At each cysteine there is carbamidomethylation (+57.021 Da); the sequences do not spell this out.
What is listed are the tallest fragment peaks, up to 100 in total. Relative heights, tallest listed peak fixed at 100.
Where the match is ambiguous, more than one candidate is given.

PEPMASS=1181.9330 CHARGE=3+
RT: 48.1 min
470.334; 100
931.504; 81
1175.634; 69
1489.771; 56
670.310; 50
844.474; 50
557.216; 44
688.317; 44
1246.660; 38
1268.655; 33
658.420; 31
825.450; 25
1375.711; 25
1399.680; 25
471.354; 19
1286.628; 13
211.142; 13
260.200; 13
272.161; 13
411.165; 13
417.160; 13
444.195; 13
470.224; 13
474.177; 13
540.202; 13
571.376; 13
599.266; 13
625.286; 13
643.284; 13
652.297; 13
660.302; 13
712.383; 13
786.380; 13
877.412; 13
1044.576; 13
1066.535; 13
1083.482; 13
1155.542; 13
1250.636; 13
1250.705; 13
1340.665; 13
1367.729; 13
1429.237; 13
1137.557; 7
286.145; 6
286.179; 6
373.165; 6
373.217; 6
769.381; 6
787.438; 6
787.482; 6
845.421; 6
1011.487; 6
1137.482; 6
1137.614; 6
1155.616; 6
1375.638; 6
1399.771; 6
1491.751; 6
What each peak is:
260.200	y2 +LK
470.334	y4 +PL
571.376	y5 +T
658.420	y6 +S
844.474	y8 +GE
931.504	y9 +S
1044.576	y10 +L
1175.634	y11 +M
1246.660	y12 +A
1375.711	y13 +E
1489.771	y14 +N
417.160	b4
688.317	b7 +SAL
1399.680	b13
557.216	b6-18
670.310	b7-18
211.142	int(LP)
272.161	int(SAL)
Sequence: TAEDSALPCDLLLLDGSAIVNEAMLSGESTPLLK
Assignment confidence: 0.90
Next best: none
Modifications: only the fixed ones; Elemental formula: C152H255N37O55S2; Theoretical neutral mass: 3542.7736 Da; Precursor error: +1.0 ppm; Matched intensity: 60%

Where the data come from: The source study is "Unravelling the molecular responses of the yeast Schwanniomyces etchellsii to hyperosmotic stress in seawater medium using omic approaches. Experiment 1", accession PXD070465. Recorded for this sample: organism: Schwanniomyces etchellsii; strain: CECT 11406; material: yeast cells. Cleaved with trypsin. Acquired on TripleTOF 6600+.